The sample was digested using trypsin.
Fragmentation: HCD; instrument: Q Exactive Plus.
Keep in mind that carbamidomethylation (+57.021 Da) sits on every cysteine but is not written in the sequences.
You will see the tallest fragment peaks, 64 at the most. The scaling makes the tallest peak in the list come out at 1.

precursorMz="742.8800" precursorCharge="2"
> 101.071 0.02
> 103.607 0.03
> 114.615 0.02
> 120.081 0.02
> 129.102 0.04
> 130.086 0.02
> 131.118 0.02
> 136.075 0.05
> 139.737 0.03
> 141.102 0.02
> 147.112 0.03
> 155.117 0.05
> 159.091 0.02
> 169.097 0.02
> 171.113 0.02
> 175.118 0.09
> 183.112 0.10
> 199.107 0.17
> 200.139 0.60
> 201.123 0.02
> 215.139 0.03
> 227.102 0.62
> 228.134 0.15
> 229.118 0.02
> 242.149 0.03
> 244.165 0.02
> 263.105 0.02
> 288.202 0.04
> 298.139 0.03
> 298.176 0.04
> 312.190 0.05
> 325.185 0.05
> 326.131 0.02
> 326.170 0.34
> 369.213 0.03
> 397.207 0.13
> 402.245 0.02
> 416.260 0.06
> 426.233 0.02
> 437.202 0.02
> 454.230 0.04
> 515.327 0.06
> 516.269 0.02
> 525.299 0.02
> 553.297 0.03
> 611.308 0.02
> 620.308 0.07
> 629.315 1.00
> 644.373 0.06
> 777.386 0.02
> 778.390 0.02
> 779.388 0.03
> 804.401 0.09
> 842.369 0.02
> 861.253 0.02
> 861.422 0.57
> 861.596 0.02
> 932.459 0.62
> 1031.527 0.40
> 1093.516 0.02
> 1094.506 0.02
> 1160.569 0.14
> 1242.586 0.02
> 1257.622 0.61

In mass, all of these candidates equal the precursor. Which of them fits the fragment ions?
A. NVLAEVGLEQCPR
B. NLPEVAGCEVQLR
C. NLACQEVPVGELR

NLPEVAGCEVQLR, listed as B. b and y ions matched in the spectrum: 1 for A, 17 for B and 5 for C.

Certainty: almost certain, 99%
Fragment matches:
mz,ion
175.118,y1 +R
288.202,y2 +L
416.260,y3 +Q
515.327,y4 +V
644.373,y5 +E
804.401,y6 +C
861.422,y7 +G
932.459,y8 +A
1031.527,y9 +V
516.269,y9++
1160.569,y10 +E
1257.622,y11 +P
629.315,y11++
228.134,b2 +NL
325.185,b3 +P
454.230,b4 +E
553.297,b5 +V
620.308,y11-H2O++
437.202,b4-NH3
200.139,a2
426.233,a4
525.299,a5
171.113,int. VA
199.107,int. PE-CO
201.123,int. EV-CO
227.102,int. PE
229.118,int. EV
242.149,int. QL
326.170,int. PEV
397.207,int. PEVA
101.071,Q immonium